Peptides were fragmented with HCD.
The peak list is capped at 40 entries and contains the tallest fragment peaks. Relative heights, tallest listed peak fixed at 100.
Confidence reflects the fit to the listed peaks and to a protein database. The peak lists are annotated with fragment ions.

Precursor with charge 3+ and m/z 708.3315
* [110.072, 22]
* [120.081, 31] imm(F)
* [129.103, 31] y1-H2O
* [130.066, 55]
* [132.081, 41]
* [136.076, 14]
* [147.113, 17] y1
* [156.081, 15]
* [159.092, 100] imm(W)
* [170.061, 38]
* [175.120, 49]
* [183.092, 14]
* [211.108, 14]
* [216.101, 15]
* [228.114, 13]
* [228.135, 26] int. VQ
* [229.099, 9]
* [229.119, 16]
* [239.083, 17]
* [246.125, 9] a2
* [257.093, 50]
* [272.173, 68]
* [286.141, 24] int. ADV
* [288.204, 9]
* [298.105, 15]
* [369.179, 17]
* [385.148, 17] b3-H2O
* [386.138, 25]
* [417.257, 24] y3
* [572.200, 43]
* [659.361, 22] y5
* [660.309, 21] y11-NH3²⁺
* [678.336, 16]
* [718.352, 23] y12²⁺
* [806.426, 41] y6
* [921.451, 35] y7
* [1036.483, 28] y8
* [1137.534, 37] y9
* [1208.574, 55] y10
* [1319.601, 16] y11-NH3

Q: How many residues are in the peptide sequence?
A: 18 residues in total.

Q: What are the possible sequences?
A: WSEADVVQATDDFNQNRK
Confidence: 0.99

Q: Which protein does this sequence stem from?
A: Interleukin-1 receptor-associated kinase-like 2 (IRAK2, O43187), residues 198 to 215.